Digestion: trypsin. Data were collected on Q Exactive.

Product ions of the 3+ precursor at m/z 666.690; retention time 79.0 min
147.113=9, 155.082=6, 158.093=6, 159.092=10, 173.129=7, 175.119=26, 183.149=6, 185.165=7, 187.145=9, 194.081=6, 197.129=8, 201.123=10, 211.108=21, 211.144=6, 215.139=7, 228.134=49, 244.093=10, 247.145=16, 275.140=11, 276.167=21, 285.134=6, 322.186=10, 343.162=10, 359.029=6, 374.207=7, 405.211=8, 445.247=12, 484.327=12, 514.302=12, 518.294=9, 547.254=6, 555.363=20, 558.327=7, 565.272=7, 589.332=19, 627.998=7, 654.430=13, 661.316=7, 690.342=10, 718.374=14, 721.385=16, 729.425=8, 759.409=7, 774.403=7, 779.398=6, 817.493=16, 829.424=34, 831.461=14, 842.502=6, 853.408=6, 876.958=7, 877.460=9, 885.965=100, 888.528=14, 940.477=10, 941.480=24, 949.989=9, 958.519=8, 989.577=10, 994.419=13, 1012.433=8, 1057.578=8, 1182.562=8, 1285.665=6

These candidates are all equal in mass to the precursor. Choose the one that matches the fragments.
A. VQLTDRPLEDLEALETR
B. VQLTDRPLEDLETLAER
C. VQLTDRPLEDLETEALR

A, namely VQLTDRPLEDLEALETR.

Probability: 99%
Assigned peaks: y1-NH3 = 158.093; y1 = 175.119; int PL-CO = 183.149; int LT-CO = 187.145; int LT-H2O = 197.129; b2-NH3 = 211.108; int PL = 211.144; int LT = 215.139; b2 = 228.134; y2 = 276.167; y3 = 405.211; y4 = 518.294; y5 = 589.332; y6 = 718.374; y12 2+ = 721.385; y14 2+ = 829.424; y7 = 831.461; y15-H2O 2+ = 876.958; y15-NH3 2+ = 877.460; y15 2+ = 885.965; y16-NH3 2+ = 941.480; y16 2+ = 949.989; y11 = 1285.665